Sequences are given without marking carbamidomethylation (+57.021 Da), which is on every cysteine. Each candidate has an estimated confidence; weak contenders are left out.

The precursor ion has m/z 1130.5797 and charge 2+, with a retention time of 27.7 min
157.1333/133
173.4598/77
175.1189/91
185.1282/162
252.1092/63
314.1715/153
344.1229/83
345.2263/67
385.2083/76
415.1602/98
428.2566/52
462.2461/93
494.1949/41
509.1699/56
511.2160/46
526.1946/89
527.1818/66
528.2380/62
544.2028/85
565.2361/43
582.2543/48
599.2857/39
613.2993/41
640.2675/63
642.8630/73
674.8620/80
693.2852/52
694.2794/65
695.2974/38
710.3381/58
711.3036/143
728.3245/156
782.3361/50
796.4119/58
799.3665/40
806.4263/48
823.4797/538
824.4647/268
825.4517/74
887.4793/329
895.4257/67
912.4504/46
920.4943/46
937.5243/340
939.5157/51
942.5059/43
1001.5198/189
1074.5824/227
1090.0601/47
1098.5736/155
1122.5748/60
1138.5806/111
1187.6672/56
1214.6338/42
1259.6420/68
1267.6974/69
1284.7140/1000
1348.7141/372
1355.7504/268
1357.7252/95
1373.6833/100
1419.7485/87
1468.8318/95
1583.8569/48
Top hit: AIEANNDLAPLHNPANLM(ox)GIR
P(correct): 99%
Modified residues: oxidation on M18; Precursor mass error: +0.8 ppm; Share of listed intensity explained: 74%; Bonds covered: 12 of 20; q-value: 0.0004; Protein match: Acetate kinase (ackA, Q8RED7); Location: 113-133; Taxon: Fusobacterium nucleatum; Order not fixed by the main ion series: A1-I2, P10-L11, P14-M18, G19-I20
Annotation:
175.1189 → y1
345.2263 → y3
887.4793 → y8
1001.5198 → y9
1138.5806 → y10
1348.7141 → y12
674.8620 → y12²⁺
1419.7485 → y13
185.1282 → b2
314.1715 → b3
385.2083 → b4
613.2993 → b6
728.3245 → b7
912.4504 → b9
1122.5748 → b11
1259.6420 → b12
1373.6833 → b13
823.4797 → y8-CH4SO
937.5243 → y9-CH4SO
1074.5824 → y10-CH4SO
1187.6672 → y11-CH4SO
1284.7140 → y12-CH4SO
642.8630 → y12-CH4SO²⁺
1355.7504 → y13-CH4SO
1468.8318 → y14-CH4SO
1583.8569 → y15-CH4SO
711.3036 → b7-NH3
895.4257 → b9-NH3
157.1333 → a2
1098.5736 → parent-CH4SO²⁺
344.1229 → internal-NND
415.1602 → internal-ANND
462.2461 → internal-PLHN

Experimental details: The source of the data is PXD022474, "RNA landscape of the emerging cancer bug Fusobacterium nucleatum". The sample originates from Fusobacterium nucleatum subsp. nucleatum ATCC 23726. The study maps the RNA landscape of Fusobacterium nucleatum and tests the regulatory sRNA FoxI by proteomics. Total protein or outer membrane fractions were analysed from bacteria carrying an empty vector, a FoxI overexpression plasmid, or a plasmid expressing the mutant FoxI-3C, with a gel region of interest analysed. Experimental condition: strain: ATCC 23726. Enzyme used for proteolysis: trypsin. For these measurements the instrument was Orbitrap Fusion and fragmentation was done by HCD.